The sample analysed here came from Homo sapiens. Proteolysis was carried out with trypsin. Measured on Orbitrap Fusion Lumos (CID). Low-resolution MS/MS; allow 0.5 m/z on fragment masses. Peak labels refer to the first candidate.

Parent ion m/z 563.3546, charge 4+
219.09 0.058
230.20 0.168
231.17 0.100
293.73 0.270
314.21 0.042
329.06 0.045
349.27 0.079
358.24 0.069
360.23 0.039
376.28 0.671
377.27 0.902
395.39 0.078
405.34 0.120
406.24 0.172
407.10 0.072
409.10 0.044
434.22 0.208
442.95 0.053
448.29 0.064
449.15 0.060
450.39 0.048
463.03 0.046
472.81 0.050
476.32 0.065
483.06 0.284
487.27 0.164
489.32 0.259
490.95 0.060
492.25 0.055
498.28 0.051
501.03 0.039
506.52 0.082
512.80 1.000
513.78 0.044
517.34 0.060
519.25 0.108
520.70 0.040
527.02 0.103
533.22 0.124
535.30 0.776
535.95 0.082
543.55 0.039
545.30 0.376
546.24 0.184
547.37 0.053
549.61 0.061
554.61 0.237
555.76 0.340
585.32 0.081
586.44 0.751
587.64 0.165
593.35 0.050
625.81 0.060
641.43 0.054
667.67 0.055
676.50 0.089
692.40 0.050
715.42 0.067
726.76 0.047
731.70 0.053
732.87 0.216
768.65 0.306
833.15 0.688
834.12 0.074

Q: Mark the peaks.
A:
- y1 +K[+229.1629], 376.28
- y2 +L, 489.32
- y3 +P, 586.44
- y3 2+, 293.73
- y4 +E, 715.42
- y12 2+, 731.70
- b3 +[+229.1629]-LHI, 593.35
- b7 2+, 487.27
- b8 2+ +P, 535.95
- b11 2+ +PPS, 676.50
- b12 2+ +L, 732.87
- b13 2+ +A, 768.65
- b14 2+ +E, 833.15
- b8-H2O 2+, 527.02
- y3 M+1, 587.64

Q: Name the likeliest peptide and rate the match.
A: [+229.1629]-LHIPVIAPPPSLAEPLK[+229.1629]
Confidence in the match: confident, 99%

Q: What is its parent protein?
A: Ankyrin repeat domain-containing protein 11 (ANKRD11, Q6UB99), residues 2486 to 2502.

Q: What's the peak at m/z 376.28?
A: m/z 376.28 is assigned as y1, that is, the last residue (K), charge 1+.

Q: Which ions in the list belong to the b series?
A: b3, b7, b8, b11, b12, b13 and b14.

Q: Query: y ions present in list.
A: y1, y2, y3, y4 and y12.